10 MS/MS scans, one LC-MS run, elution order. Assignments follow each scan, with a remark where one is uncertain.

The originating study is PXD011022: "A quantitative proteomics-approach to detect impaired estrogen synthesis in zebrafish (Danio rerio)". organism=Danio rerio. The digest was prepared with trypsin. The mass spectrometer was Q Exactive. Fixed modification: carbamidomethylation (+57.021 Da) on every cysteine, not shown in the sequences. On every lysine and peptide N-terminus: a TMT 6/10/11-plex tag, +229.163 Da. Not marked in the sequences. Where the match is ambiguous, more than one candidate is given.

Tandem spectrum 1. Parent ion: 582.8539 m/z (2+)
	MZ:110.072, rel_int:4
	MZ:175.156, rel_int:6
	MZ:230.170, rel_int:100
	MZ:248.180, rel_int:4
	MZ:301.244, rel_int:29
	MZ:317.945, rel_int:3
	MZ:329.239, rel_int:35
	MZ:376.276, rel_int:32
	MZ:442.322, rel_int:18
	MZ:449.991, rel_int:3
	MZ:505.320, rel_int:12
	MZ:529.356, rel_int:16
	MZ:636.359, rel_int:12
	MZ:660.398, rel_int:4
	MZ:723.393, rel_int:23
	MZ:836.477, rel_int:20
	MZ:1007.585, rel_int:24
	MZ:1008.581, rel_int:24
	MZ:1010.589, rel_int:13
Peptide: VISDGSK as its M+1 isotope
Assignment confidence: toss-up, 40%
Neutral mass: 1163.693 Da (M+1 peak)
Fragment matches: 230.170 tag ion, 301.244 a1, 329.239 b1, 376.276 y1, 442.322 b2, 529.356 b3

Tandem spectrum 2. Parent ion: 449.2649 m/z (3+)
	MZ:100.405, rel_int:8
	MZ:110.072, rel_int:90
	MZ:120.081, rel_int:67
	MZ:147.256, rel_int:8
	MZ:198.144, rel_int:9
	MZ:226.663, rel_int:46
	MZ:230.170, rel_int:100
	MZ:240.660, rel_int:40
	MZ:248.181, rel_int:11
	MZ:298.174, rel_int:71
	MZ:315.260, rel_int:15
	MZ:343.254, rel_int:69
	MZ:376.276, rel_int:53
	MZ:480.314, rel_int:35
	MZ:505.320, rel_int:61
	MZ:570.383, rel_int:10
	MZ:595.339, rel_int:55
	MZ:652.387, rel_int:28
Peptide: LHDVFEK
Assignment confidence: very likely, 90%
Monoisotopic mass: 1344.7807 Da; Neutral mass: 1344.773 Da; Stretches of unproven order: none
Fragment matches: 110.072 imm H, 120.081 imm F, 230.170 tag ion, 240.660 b2(2+), 298.174 b3(2+), 315.260 a1, 343.254 b1, 376.276 y1, 480.314 b2, 505.320 y2, 595.339 b3, 652.387 y3

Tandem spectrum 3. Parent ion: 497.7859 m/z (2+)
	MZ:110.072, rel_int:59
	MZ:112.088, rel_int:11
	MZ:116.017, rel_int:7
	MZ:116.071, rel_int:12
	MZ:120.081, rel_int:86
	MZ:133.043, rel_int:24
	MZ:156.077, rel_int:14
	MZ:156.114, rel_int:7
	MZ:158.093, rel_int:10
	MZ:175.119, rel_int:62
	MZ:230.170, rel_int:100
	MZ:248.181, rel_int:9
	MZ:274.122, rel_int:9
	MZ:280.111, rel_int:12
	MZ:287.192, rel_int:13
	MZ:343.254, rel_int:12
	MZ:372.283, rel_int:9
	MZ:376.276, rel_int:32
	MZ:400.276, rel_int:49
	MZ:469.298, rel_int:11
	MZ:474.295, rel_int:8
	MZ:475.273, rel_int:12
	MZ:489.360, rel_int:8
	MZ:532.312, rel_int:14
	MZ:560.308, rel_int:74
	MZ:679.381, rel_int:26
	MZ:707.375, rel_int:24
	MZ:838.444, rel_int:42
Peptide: unknown
Neutral mass: 993.557 Da

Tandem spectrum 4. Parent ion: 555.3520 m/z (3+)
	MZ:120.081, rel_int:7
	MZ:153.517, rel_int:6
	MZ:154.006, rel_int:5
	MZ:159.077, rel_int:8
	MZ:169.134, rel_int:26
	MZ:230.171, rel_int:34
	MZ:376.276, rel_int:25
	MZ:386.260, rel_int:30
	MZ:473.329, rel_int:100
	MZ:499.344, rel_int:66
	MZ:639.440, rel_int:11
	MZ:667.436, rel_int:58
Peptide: GVLPAVTGAPVPK
Assignment confidence: very likely, 90%
Monoisotopic mass: 1663.0438 Da; Neutral mass: 1663.034 Da; Stretches of unproven order: G1-V2, P4-A5, V6-V11
Fragment matches: 159.077 int(TG), 230.171 tag ion, 376.276 y1, 386.260 b2, 473.329 y2, 499.344 b3, 639.440 a5, 667.436 b5

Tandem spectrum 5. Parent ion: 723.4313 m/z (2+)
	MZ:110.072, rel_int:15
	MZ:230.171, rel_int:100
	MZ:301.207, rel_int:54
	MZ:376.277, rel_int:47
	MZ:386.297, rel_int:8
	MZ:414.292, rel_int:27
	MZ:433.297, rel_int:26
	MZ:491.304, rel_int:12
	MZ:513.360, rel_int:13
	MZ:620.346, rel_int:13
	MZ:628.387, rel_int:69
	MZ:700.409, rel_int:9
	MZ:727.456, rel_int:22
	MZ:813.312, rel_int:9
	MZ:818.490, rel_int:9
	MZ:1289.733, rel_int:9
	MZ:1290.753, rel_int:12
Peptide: unassigned
Neutral mass: 1444.848 Da

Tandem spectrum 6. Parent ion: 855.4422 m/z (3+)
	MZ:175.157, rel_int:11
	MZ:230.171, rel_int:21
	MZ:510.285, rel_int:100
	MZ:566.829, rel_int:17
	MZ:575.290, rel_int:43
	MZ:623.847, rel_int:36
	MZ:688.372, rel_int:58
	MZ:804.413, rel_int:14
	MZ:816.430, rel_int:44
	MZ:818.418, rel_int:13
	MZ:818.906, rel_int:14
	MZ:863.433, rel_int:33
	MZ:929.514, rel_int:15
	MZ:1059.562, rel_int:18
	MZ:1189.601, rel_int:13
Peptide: KMEGDLNEMEIQLSQANR
Assignment confidence: very likely, 90%
Monoisotopic mass: 2563.3140 Da; Neutral mass: 2563.305 Da; Stretches of unproven order: K1-D5, M9-E10, S14-R18
Fragment matches: 230.171 tag ion, 510.285 b5(2+), 566.829 b6(2+), 575.290 y5, 623.847 b7(2+), 688.372 y6, 816.430 y7, 818.418 b10(2+), 929.514 y8, 1189.601 y10

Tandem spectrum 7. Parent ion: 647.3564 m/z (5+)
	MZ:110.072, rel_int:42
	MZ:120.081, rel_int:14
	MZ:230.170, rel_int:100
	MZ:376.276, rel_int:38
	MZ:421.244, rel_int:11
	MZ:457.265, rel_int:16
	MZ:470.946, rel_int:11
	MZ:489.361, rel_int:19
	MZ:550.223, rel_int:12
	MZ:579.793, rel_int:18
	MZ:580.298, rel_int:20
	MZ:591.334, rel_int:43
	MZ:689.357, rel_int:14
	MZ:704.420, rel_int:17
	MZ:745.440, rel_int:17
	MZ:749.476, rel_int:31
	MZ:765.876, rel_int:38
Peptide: not identified
Neutral mass: 3231.746 Da

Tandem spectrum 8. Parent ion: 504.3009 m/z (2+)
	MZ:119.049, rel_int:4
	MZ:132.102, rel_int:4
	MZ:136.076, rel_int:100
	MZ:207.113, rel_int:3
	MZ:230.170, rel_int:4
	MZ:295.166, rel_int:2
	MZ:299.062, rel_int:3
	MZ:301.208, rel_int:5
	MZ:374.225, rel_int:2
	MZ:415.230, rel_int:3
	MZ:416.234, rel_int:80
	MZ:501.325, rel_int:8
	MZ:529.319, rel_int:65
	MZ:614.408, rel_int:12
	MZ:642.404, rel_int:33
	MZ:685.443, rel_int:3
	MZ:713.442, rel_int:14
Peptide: not identified
Neutral mass: 1006.587 Da

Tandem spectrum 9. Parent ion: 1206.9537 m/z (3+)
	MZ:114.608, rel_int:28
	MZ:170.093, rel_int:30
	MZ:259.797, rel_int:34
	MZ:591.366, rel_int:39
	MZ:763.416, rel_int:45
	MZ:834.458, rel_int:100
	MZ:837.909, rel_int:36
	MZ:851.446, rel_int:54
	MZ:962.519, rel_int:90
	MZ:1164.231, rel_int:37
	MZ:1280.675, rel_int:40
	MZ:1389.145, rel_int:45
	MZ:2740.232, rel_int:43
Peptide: LQEYAQTTSQALTPYAETISTQLMENTK
Assignment confidence: toss-up, 60%
Neutral mass: 3617.839 Da
Fragment matches: 591.366 y3, 763.416 b4, 834.458 b5, 851.446 y5, 962.519 b6, 1280.675 y9

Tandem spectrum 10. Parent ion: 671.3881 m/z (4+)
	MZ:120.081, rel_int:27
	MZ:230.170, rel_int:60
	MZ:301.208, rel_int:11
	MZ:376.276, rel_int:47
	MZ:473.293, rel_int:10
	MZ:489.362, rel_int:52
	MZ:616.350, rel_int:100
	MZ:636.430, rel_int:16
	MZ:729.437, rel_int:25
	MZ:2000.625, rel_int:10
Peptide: ALSDLSGTLDKLENMFLK
Assignment confidence: very likely, 90%
Monoisotopic mass: 2681.5282 Da; Neutral mass: 2681.523 Da; Stretches of unproven order: L2-D4, S6-M15
Fragment matches: 120.081 imm F, 230.170 tag ion, 301.208 b1, 376.276 y1, 473.293 int(DK), 489.362 y2, 616.350 b4, 636.430 y3, 729.437 b5